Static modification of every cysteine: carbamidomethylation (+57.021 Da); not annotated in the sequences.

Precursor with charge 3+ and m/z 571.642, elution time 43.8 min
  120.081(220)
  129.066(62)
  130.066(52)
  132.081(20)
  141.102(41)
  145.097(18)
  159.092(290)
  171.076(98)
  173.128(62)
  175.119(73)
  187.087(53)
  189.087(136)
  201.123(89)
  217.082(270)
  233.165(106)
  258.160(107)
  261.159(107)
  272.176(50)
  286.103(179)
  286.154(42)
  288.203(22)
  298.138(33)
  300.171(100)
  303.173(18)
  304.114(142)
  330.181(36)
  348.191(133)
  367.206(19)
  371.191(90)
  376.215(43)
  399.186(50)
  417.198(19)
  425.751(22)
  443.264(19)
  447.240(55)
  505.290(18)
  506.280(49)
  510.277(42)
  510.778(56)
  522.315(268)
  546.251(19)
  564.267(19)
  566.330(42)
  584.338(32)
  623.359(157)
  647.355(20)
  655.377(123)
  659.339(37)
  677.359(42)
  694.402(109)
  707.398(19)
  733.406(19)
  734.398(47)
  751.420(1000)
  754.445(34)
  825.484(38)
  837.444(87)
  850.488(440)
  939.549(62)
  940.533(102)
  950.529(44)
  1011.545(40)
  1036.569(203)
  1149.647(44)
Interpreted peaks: {"175.12": "y1", "288.20": "y2", "522.32": "y4", "623.36": "y5", "694.40": "y6", "751.42": "y7", "376.22": "y7(2+)", "850.49": "y8", "425.75": "y8(2+)", "1036.57": "y9", "1149.65": "y10", "217.08": "b2", "304.11": "b3", "417.20": "b4", "564.27": "b5", "677.36": "b6", "505.29": "y4-17", "733.41": "y7-18", "734.40": "y7-17", "367.21": "y7-18(2+)", "510.28": "y9-17(2+)", "566.33": "y10-18(2+)", "286.10": "b3-18", "399.19": "b4-18", "546.25": "b5-18", "659.34": "b6-18", "189.09": "a2", "129.07": "int. GA", "173.13": "int. SL-28", "201.12": "int. SL", "233.17": "int. LF-28", "258.16": "int. WV-28", "261.16": "int. LF", "272.18": "int. LW-28", "286.15": "int. WV", "300.17": "int. LW", "330.18": "int. SLF-18", "348.19": "int. SLF", "447.24": "int. FLW", "120.08": "immonium F", "159.09": "immonium W"}
Interpretation: TDSLFLWVGATPHLR - 99%
Modified residues: none | Elemental formula: C80H121N21O21 | Precursor neutral mass: 1711.904 Da | Order taken from the database: T1-D2, P12-H13

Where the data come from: Material from Homo sapiens was analysed. Sample conditions: run type: fraction series; strain: Hep3B; material: cells; health: hepatocellular carcinoma; method: Q Exactive, data-dependent LC-MS/MS; fraction: fraction 18. Fragmentation = HCD.